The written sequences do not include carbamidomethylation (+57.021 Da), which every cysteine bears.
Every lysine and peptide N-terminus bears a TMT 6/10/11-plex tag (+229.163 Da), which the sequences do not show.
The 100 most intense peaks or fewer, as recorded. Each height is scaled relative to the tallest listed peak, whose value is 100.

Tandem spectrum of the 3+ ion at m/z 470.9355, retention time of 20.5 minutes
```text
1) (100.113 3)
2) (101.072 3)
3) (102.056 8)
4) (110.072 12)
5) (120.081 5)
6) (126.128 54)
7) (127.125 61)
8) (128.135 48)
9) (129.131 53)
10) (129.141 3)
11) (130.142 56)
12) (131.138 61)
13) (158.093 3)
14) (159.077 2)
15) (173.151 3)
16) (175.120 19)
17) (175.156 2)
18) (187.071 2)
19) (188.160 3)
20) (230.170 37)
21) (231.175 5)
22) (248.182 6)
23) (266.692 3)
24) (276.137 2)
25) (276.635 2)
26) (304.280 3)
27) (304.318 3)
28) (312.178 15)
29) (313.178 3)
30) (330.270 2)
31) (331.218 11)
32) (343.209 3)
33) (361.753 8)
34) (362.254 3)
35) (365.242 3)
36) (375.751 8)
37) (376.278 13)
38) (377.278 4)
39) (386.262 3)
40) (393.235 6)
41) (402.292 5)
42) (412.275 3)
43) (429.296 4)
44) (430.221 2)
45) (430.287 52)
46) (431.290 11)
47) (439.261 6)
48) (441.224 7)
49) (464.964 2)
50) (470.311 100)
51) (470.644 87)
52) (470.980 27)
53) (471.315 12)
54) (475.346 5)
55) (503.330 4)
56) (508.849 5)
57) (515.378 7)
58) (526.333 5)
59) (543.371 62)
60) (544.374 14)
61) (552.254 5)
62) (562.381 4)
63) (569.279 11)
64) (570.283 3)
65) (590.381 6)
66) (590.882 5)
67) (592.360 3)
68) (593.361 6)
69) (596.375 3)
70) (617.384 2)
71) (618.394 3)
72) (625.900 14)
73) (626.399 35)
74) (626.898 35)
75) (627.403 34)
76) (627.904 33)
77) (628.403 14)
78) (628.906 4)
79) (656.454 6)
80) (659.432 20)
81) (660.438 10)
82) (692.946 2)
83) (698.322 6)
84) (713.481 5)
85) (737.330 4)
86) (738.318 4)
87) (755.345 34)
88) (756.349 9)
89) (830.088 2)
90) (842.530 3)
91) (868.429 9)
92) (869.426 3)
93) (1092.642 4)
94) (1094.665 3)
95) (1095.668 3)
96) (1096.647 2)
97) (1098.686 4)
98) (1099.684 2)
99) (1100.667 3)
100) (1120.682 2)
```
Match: TVIIGEQEHR
Assignment confidence: 99%
Modified residues: only the fixed ones
Calculated monoisotopic mass: 1409.7830 Da
Mass error: +1.2 ppm
Explained intensity: 54%
Backbone bonds with an ion: 9 of 9
Protein's organism: Rattus norvegicus
Neutral mass: 1409.785 Da
Order taken from the database: none
Assigned peaks:
* 543.371 = b3
* 131.138 = reporter ion
* 127.125 = reporter ion
* 130.142 = reporter ion
* 126.128 = reporter ion
* 129.131 = reporter ion
* 430.287 = b2
* 128.135 = reporter ion
* 230.170 = cleaved tag
* 755.345 = y6
* 175.120 = y1
* 312.178 = y2
* 544.374 = b3 iso1
* 110.072 = imm H
* 331.218 = b1
* 431.290 = b2 iso1
* 569.279 = y4
* 868.429 = y7
* 756.349 = y6 iso1
* 102.056 = imm E
* 441.224 = y3
* 515.378 = a3
* 698.322 = y5
* 656.454 = b4
* 231.175 = cleaved tag iso1
* 552.254 = y4-NH3
* 713.481 = b5
* 402.292 = a2
* 738.318 = y6-NH3
* 737.330 = y6-H2O
* 158.093 = y1-NH3
* 869.426 = y7 iso1
* 570.283 = y4 iso1
* 129.141 = reporter ion
* 412.275 = b2-H2O
* 101.072 = imm Q
* 313.178 = y2 iso1
* 187.071 = internal GE
* 276.137 = y4-H2O^2
* 159.077 = internal GE-CO

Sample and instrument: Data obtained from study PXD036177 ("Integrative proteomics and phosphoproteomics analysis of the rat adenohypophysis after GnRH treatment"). The sample under study is from Rattus norvegicus. Sample conditions: material: adenohypophysis; multiplexed conditions: negative control and GnRH (gonadorelin) treated. Proteins were cut into peptides with trypsin. Fragmentation: HCD; instrument: Q Exactive HF.